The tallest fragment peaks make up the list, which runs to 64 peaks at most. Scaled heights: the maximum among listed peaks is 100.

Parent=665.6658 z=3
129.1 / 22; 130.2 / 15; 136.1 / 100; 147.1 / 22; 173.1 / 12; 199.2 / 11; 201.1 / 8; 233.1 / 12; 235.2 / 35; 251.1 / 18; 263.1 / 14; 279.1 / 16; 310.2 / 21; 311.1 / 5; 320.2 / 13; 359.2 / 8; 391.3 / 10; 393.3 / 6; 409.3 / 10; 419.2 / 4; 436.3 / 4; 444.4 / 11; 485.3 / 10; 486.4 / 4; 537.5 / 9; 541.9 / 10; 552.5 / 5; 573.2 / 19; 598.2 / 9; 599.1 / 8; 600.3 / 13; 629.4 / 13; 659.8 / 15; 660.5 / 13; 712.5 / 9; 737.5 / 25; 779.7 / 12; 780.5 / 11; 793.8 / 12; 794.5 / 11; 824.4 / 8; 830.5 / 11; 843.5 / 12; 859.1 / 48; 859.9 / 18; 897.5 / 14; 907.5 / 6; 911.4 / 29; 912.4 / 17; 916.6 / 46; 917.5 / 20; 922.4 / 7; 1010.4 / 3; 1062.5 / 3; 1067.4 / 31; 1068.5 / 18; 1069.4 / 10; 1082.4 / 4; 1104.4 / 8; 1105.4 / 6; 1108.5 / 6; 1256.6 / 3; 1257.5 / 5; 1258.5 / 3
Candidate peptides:
- YDGTTLRDGEHDLIVYK (very high, 99%)
Monoisotopic mass: 1993.9745 Da
Precursor mass error: +0.5 ppm
Protein: Dedicator of cytokinesis protein 1 (DOCK1, Q14185)
Species: Homo sapiens
Measured neutral mass: 1993.976 Da
Ions assigned: Y immonium at 136.1; y15(2+) at 859.1; y16(2+) at 916.6; b13(2+) at 737.5; y1-H2O at 129.1; y1 at 147.1; y2 at 310.2; y15(3+) at 573.2; a2 at 251.1; b2 at 279.1; p-H2O(3+) at 659.8; b14(2+) at 793.8; b15(2+) at 843.5; y7(2+) at 444.4; y14(2+) at 830.5; y3 at 409.3; y9(2+) at 537.5; b8 at 922.4; y16-H2O(2+) at 907.5; b10 at 1108.5; b4-H2O at 419.2

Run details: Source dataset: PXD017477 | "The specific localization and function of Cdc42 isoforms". Sample source (organism): Homo sapiens. The study asks whether the two splice isoforms of CDC42, the ubiquitous (CDC42u) and the brain isoform (CDC42b), bind different partners. GFP-tagged constitutively active forms of each isoform, and a GFP-only control, were expressed in HEK cells and pulled down with GFP-Trap beads. Co-precipitated proteins were identified by LC-MS/MS with 4 replicates per condition. Sample details: strain: HEK; material: cell lysate; extract: GFP-Trap immunoprecipitation, on-bead trypsin/LysC digest; time: 2 days after transfection. Enzyme: trypsin. Fragmentation: HCD; instrument: Orbitrap Fusion. MS2 resolution: low (0.5 m/z tolerance).